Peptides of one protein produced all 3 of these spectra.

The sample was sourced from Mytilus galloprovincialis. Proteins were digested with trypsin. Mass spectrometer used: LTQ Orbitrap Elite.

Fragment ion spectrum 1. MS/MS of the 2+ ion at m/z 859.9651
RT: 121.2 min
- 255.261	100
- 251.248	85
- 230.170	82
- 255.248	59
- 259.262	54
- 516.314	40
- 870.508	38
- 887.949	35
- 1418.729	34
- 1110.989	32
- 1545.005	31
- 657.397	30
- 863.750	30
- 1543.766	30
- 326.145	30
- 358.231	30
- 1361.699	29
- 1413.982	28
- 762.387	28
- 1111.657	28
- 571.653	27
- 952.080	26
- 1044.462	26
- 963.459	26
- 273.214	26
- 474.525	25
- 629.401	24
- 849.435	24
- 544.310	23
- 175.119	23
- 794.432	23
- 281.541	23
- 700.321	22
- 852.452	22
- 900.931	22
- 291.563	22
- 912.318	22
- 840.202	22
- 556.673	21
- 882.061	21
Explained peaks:
175.119	y(1)
762.387	y(6)
849.435	y(7)
963.459	y(8)
1361.699	y(11)
1418.729	y(12)
358.231	b(2)
544.310	b(3)
657.397	b(4)
870.508	b(6)
273.214	a(1)
516.314	a(3)
629.401	a(4)
326.145	int. PNN
230.170	intact tag
Likeliest peptide: [TMT6plex]-AGWLVNSPNNYVR (99%)

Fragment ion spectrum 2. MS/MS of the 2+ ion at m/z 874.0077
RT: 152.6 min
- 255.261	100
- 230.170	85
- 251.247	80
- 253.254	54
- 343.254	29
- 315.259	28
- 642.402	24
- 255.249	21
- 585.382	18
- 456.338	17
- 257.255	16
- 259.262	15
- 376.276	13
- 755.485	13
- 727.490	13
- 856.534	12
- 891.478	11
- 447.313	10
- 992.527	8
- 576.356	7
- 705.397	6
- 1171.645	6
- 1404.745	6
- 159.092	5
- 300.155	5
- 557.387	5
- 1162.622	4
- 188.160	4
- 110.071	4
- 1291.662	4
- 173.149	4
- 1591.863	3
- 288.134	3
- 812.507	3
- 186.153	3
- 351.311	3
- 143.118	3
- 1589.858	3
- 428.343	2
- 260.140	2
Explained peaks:
376.276	y(1)
447.313	y(2)
576.356	y(3)
705.397	y(4)
891.478	y(5)
992.527	y(6)
1162.622	y(8)
1291.662	y(9)
1404.745	y(10)
343.254	b(1)
456.338	b(2)
585.382	b(3)
642.402	b(4)
755.485	b(5)
856.534	b(6)
1171.645	b(8)
315.259	a(1)
428.343	a(2)
557.387	a(3)
727.490	a(5)
300.155	int. LEG
159.092	immonium W
230.170	intact tag
Likeliest peptide: [TMT6plex]-ILEGITWEEAK[TMT6plex] (99%)

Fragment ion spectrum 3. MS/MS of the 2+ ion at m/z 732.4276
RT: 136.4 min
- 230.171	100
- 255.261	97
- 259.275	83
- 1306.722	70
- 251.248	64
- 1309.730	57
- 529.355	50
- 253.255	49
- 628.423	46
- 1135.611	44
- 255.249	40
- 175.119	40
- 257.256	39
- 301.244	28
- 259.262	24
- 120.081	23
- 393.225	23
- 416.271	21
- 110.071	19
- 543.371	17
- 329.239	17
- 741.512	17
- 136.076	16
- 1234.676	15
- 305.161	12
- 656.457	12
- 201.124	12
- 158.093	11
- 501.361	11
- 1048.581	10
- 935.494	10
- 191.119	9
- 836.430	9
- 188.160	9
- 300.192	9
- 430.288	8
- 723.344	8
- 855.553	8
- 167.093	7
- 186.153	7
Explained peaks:
175.119	y(1)
393.225	y(3)
723.344	y(6)
836.430	y(7)
935.494	y(8)
1048.581	y(9)
1135.611	y(10)
329.239	b(1)
416.271	b(2)
529.355	b(3)
628.423	b(4)
741.512	b(5)
855.553	b(6)
158.093	y(1)-17
305.161	y(2)-17
301.244	a(1)
501.361	a(3)
300.192	int. SLV
120.081	immonium F
230.171	intact tag
Likeliest peptide: [TMT6plex]-VSLVLNSEAFR (99%)

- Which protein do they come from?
  Adducin (MGAL_10B092214, A0A8B6HF54).

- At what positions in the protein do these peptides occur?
  VSLVLNSEAFR (50-60), AGWLVNSPNNYVR (436-448), ILEGITWEEAK (522-532).

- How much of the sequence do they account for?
  Residue count: 35 covered of 956 total (4%).